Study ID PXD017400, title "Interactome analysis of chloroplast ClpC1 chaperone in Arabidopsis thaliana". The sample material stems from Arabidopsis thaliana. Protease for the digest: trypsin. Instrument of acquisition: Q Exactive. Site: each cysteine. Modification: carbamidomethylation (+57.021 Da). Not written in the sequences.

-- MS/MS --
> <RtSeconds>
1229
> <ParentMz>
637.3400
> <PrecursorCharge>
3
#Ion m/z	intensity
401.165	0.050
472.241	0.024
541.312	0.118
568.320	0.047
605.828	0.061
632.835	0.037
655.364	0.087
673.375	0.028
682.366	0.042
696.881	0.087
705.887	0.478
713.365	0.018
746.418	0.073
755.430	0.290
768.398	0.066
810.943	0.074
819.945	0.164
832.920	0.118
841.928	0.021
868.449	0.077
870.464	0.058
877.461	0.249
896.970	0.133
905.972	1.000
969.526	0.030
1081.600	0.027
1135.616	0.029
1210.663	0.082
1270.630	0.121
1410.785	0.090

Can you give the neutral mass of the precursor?
Take the m/z, subtract 1.00728, multiply what remains by 3, and you get 1908.998 Da.

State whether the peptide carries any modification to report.
No reportable modification.

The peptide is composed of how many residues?
Residue count: 17.

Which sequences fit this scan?
VGDEVTVEVLRGDHKEK
Estimated probability: 99%
Runners-up: -

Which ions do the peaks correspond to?
905.972 → y16++
705.887 → y12++
755.430 → y13++
877.461 → y15++
819.945 → y14++
896.970 → y16-H2O++
541.312 → y4
1410.785 → y12
696.881 → y12-H2O++
655.364 → y11++
1210.663 → y10
868.449 → y15-H2O++
810.943 → y14-H2O++
746.418 → y13-H2O++
605.828 → y10++
401.165 → b4
1081.600 → y9
713.365 → y6